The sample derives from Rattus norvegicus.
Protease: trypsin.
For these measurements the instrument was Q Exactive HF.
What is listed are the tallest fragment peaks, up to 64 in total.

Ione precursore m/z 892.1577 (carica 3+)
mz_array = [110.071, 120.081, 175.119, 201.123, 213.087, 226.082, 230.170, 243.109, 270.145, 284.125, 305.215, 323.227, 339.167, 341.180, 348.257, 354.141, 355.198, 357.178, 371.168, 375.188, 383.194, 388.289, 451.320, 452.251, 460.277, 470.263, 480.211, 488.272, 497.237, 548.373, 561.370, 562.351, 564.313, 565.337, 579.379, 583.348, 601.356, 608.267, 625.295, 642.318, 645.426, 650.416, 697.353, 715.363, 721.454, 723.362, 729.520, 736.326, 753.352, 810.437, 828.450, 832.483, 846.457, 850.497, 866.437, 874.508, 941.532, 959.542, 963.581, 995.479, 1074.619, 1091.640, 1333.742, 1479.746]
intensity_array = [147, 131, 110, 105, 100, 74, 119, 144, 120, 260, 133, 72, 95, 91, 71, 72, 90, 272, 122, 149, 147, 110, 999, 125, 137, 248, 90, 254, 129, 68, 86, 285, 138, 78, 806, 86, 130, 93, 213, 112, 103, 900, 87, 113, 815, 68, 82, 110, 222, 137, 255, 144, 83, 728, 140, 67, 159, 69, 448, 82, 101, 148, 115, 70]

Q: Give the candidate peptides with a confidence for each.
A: LSSSLISGTLPDAVNQQLEAAQK(+304.21), 99%

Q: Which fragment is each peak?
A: y1 = 451.320, y3 = 650.416, y4 = 721.454, y2 = 579.379, y5 = 850.497, y6 = 963.581, y2-NH3 = 562.351, b4-H2O = 357.178, int PDA = 284.125, b9-H2O = 828.450, b5 = 488.272, b5-H2O = 470.263, int PDAVNQ = 625.295, b10-H2O = 941.532, b4 = 375.188, y7 = 1091.640, int PDAV = 383.194, int NQ = 243.109, y5-H2O = 832.483, a5 = 460.277, whole tag = 305.215, b6 = 601.356, int PDAVN = 497.237, int NQQ = 371.168, b3-H2O = 270.145, y9 = 1333.742, b2 = 201.123, y7-NH3 = 1074.619, int PD = 213.087, y2-H2O = 561.370, b6-H2O = 583.348, b9 = 846.457, b10 = 959.542